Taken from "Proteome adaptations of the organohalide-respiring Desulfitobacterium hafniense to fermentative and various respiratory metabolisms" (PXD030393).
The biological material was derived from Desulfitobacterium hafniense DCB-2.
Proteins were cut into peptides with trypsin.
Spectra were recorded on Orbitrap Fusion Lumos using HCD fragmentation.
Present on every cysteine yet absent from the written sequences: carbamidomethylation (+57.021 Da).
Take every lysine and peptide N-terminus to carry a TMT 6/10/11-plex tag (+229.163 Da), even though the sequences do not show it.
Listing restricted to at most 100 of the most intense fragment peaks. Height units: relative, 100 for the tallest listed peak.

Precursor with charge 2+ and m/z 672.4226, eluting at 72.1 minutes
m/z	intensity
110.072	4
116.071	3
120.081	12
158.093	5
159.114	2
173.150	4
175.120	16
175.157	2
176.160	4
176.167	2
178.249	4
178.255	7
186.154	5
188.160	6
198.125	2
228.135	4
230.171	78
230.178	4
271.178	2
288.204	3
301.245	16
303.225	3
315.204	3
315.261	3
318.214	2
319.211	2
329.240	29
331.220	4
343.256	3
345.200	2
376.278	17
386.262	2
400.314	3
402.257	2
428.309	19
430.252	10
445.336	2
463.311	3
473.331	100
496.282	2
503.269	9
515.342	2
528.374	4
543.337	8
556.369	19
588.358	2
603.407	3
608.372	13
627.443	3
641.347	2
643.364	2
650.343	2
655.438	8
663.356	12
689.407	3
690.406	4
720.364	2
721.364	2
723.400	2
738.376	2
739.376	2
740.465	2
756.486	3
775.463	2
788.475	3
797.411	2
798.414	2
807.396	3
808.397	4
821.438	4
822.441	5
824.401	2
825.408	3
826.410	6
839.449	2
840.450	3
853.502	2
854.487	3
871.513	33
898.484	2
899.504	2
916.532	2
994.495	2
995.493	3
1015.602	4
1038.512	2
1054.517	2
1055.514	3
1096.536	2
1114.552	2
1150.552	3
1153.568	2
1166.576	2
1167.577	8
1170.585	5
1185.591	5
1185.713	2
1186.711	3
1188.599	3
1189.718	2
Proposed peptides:
* VVQVTDPK	firm, 99%
Chemical formula: C55[13C]8H108N12[15N]2O17; Cleavages seen: 7 of 7; Protein's organism: Desulfitobacterium hafniense
Peak annotations: 376.28: y1 +K; 473.33: y2 +P; 588.36: y3 +D; 689.41: y4 +T; 788.48: y5 +V; 916.53: y6 +Q; 1015.60: y7 +V; 329.24: b1 +V; 428.31: b2 +V; 556.37: b3 +Q; 655.44: b4 +V; 756.49: b5 +T; 871.51: b6 +D; 899.50: y6-17; 853.50: b6-18; 854.49: b6-17; 301.25: a1; 400.31: a2; 528.37: a3; 627.44: a4; 228.14: int(VQ); 230.17: intact tag